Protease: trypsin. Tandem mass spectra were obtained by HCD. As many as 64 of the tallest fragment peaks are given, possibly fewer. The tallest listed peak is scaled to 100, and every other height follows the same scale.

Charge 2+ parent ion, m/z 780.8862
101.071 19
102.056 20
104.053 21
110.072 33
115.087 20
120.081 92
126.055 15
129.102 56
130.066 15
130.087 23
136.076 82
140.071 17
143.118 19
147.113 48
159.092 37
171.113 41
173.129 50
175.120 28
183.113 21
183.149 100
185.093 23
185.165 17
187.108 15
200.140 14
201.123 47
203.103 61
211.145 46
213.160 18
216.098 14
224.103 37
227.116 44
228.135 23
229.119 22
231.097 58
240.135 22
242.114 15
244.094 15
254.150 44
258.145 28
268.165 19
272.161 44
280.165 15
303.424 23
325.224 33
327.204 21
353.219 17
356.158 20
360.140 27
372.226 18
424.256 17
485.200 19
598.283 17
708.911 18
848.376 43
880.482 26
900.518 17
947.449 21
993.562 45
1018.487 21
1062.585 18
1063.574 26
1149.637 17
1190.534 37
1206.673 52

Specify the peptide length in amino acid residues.
The peptide has 15 residues.

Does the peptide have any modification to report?
Modifications to report: none.

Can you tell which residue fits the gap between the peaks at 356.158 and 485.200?
The difference is 129.042, which corresponds to glutamate (E), residue mass 129.043.

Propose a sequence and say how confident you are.
IGTVGDAVSYIEEHA
Reliability: very strong

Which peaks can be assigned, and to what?
102.056: imm E; 110.072: imm H; 136.076: imm Y; 143.118: a2; 171.113: b2; 227.116: y2; 240.135: internal-GTV-H2O; 244.094: internal-GDA; 254.150: b3-H2O; 258.145: internal-GTV; 272.161: b3; 353.219: b4-H2O; 356.158: y3; 485.200: y4; 598.283: y5; 848.376: y7; 947.449: y8; 1018.487: y9; 1190.534: y11

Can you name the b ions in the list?
b2 and b3.

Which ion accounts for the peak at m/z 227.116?
m/z 227.116 is y2: the last 2 residues (HA), charge 1+.

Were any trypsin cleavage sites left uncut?
Zero missed sites.

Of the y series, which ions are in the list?
y2, y3, y4, y5, y7, y8, y9 and y11.